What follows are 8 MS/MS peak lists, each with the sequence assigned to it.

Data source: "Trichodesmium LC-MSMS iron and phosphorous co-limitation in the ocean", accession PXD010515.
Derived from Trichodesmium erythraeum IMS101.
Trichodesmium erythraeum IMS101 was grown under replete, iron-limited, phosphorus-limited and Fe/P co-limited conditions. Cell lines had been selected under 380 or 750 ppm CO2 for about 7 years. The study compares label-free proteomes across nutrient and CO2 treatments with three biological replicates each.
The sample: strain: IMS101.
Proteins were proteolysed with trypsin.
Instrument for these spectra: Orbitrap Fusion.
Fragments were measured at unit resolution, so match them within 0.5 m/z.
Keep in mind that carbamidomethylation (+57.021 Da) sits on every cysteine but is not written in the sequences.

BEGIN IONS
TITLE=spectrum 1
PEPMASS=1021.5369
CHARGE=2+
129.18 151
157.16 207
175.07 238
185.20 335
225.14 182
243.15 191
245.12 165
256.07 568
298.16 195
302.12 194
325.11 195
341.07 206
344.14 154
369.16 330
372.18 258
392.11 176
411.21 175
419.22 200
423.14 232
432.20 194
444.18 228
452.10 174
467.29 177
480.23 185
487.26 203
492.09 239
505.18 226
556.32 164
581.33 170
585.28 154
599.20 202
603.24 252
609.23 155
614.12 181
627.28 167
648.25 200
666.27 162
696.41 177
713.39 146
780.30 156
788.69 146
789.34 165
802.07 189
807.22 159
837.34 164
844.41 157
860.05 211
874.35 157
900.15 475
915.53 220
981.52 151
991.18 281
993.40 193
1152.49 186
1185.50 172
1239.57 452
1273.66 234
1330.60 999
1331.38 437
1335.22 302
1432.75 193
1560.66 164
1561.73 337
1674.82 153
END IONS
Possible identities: {"AIALLETPLEELEDKSDR": "highly likely, 90%"}
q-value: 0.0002
Source protein: PBS lyase HEAT-like repeat (Tery_0990, Q117F4)
Stretches of unproven order: A1-I2, E6-T7, P8-D14, K15-D17
Explained peaks: 157.16 is a2 or y1-H2O; 175.07 is y1; 185.20 is b2; 256.07 is b3; 369.16 is b4; 487.26 is y4-H2O; 505.18 is y4; 603.24 is y5-NH3; 666.27 is y11++; 837.34 is y14++; 844.41 is y7-H2O; 1330.60 is y11; 1560.66 is y13

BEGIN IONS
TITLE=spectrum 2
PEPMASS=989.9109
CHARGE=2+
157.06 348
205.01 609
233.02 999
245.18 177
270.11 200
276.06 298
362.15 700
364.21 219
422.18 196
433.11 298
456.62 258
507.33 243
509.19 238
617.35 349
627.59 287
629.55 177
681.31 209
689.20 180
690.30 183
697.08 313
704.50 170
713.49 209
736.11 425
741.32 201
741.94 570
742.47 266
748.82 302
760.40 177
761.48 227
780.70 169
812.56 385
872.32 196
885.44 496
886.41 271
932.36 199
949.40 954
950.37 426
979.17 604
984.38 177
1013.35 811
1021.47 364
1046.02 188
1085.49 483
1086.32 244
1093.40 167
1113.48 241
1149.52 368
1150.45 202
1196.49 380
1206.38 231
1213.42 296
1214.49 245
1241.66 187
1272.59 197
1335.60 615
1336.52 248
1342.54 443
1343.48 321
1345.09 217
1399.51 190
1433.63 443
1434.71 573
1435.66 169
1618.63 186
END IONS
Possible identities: {"TMEFAGETVGQM[+15.9949]TM[+15.9949]EER": "almost certain, 99%"}
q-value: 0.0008
Source protein: Homoaconitate hydratase family protein (Tery_2728, Q111B2)
Stretches of unproven order: T1-M2, A5-G6, T8-V9, G10-M12, T13-M14, E15-R17
Explained peaks: 157.06 is y1-H2O; 205.01 is a2; 233.02 is b2; 362.15 is b3; 433.11 is y3; 507.33 is y8++; 509.19 is b4; 681.31 is y5; 736.11 is y13++; 1013.35 is y8; 1213.42 is y10; 1214.49 is y10 13C; 1342.54 is y11; 1343.48 is y11 13C; 1399.51 is y12 or b13

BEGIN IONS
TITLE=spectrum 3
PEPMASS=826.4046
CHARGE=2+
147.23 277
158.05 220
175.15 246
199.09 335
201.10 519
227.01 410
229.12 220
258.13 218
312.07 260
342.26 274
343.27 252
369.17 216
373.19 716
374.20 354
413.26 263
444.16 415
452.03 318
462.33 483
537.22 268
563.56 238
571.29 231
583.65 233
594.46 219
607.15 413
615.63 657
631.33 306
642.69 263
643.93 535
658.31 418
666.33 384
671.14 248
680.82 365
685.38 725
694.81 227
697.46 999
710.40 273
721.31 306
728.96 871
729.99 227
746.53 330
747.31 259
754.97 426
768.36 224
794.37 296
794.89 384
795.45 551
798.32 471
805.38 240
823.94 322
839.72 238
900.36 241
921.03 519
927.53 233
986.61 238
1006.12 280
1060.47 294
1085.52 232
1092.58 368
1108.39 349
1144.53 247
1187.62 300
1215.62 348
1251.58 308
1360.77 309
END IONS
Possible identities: {"DILAFDREM[+15.9949]TAPEK": "highly likely, 90%"}
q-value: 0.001
Source protein: Signal peptide peptidase A. Serine peptidase. MEROPS family S49 (Tery_2494, Q111X3)
Stretches of unproven order: D1-I2, D6-T10, P12-E13
Explained peaks: 147.23 is y1; 201.10 is a2; 229.12 is b2; 258.13 is y2-H2O; 342.26 is b3; 373.19 is y3; 413.26 is b4; 444.16 is y4; 1092.58 is y9

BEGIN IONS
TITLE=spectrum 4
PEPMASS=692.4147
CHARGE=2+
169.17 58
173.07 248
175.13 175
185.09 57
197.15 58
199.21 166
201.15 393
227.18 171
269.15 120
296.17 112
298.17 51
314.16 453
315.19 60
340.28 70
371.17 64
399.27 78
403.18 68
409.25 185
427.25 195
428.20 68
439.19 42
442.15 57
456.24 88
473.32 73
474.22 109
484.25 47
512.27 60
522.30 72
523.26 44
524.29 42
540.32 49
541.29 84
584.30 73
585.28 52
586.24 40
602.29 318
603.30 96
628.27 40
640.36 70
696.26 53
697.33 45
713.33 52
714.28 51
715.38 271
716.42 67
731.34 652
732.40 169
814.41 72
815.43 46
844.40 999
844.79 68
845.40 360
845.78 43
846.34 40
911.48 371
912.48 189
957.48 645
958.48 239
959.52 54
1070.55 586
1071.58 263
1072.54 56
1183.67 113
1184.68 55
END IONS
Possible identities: {"SLILLLEQAVER": "almost certain, 99%"}
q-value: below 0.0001
Source protein: Uncharacterized protein (Tery_0869, Q117Q0)
Stretches of unproven order: S1-L2, V10-E11
Explained peaks: 173.07 is a2; 175.13 is y1; 201.15 is b2; 296.17 is b3-H2O; 314.16 is b3; 399.27 is a4; 403.18 is y3; 409.25 is b4-H2O; 427.25 is b4; 428.20 is b4 13C; 456.24 is y4-H2O; 474.22 is y4; 512.27 is a5; 522.30 is b5-H2O; 540.32 is b5; 584.30 is y5-H2O; 602.29 is y5; 603.30 is y5 13C; 713.33 is y6-H2O; 731.34 is y6; 732.40 is y6 13C; 844.40 is y7; 957.48 is y8; 958.48 is y8 13C; 1070.55 is y9; 1071.58 is y9 13C; 1183.67 is y10; 1184.68 is y10 13C

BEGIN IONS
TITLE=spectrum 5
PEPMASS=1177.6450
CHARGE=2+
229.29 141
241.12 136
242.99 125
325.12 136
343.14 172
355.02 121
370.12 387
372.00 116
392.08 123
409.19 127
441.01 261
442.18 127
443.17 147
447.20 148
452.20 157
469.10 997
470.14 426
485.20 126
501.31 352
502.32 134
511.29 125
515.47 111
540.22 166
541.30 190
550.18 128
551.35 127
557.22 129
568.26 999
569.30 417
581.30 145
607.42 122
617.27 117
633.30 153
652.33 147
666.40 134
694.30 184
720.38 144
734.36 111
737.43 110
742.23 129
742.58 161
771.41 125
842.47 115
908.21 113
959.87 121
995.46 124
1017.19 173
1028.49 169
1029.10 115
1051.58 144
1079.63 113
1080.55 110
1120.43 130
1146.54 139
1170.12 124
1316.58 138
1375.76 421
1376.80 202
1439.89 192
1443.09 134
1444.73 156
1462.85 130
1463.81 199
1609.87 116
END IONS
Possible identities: {"[-17.0265]-QEEVVLFSPNLLM[+15.9949]LQLPTKR": "highly likely, 90%"}
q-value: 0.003
Source protein: Uncharacterized protein (Tery_3548, Q10YP0)
Stretches of unproven order: Q1-E2, L6-S8, P9-L14, Q15-L16, P17-R20
Explained peaks: 241.12 is b2; 370.12 is b3; 452.20 is b4-NH3; 469.10 is b4; 470.14 is b4 13C; 501.31 is y4; 502.32 is y4 13C; 540.22 is a5; 550.18 is b5-H2O; 568.26 is b5; 569.30 is b5 13C; 720.38 is y12++; 742.58 is y6; 995.46 is b9-NH3; 1439.89 is y12

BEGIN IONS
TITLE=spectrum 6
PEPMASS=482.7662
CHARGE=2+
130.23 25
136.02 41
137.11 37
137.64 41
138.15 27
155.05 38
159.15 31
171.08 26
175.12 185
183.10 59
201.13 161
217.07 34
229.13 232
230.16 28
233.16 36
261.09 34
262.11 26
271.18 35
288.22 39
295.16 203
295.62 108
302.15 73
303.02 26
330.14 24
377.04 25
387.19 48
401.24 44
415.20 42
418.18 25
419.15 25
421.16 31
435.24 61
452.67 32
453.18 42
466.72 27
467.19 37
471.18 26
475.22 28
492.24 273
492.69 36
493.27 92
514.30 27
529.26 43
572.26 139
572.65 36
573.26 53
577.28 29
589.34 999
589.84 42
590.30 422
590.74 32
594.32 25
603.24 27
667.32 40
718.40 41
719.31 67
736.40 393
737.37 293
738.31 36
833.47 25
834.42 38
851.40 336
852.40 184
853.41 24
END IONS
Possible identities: {"IDFPGFLR": "almost certain, 99%"}
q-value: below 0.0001
Source protein: DNA topoisomerase 1 (topA, Q11AC4)
Stretches of unproven order: none
Explained peaks: 175.12 is y1; 201.13 is a2; 229.13 is b2; 271.18 is y2-NH3; 288.22 is y2; 295.16 is y5++; 435.24 is y3; 475.22 is y4-NH3; 492.24 is y4; 572.26 is y5-NH3; 589.34 is y5; 736.40 is y6; 833.47 is y7-H2O; 834.42 is y7-NH3; 851.40 is y7; 852.40 is y7 13C

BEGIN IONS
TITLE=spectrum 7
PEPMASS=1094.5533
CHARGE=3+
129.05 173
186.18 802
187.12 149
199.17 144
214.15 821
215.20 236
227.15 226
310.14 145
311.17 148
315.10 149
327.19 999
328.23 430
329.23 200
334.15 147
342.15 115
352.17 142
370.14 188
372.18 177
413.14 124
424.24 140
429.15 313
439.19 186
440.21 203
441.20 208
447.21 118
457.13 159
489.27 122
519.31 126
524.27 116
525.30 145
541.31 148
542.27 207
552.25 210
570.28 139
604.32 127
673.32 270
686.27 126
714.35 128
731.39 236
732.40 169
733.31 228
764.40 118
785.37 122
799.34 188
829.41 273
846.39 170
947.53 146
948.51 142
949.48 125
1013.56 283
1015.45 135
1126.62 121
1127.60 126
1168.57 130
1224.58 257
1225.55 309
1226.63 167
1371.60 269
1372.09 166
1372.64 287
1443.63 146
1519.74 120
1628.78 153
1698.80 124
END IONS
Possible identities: {"NVLITPGSQSIYFYAANAFGGYTDNQTLKK": "highly likely, 90%"}
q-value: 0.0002
Source protein: Aminotransferase (Tery_3688, Q10YC5)
Stretches of unproven order: N1-V2, P6-Y14, A15-A18, G20-Y22, N25-Q26, T27-K30
Explained peaks: 129.05 is y1-H2O; 186.18 is a2; 214.15 is b2; 310.14 is b3-NH3; 327.19 is b3; 370.14 is y3-H2O; 440.21 is b4; 489.27 is y4; 524.27 is b5-NH3; 541.31 is b5; 686.27 is y12++; 714.35 is y6-NH3; 731.39 is y6; 764.40 is b8-H2O; 829.41 is y7-NH3; 846.39 is y7; 947.53 is y8; 1168.57 is b22++; 1224.58 is y11; 1371.60 is y12; 1698.80 is y16

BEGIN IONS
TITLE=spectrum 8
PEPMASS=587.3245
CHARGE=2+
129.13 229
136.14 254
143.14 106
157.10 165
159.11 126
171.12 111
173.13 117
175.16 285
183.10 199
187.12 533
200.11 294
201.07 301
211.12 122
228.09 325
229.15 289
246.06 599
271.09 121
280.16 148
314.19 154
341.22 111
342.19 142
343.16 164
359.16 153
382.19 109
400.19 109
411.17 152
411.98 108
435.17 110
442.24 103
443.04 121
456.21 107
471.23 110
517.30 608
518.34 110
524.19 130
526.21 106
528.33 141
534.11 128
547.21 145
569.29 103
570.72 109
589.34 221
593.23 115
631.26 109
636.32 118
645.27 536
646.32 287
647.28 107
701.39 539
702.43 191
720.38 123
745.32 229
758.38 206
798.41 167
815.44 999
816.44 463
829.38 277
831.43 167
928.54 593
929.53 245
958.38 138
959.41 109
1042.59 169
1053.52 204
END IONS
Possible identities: {"MNLNLATQLR": "almost certain, 99%"}
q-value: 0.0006
Source protein: heme oxygenase (biliverdin-producing) (Tery_0335, Q119L5)
Stretches of unproven order: L5-A6, Q8-L9
Explained peaks: 157.10 is y1-H2O; 175.16 is y1; 228.09 is b2-H2O; 246.06 is b2; 341.22 is b3-H2O; 342.19 is b3-NH3 or y6-H2O++; 359.16 is b3; 456.21 is b4-NH3; 517.30 is y4; 518.34 is y4 13C; 569.29 is b5-NH3; 701.39 is y6; 702.43 is y6 13C; 758.38 is b7; 798.41 is y7-NH3; 815.44 is y7; 816.44 is y7 13C; 928.54 is y8; 929.53 is y8 13C; 1042.59 is y9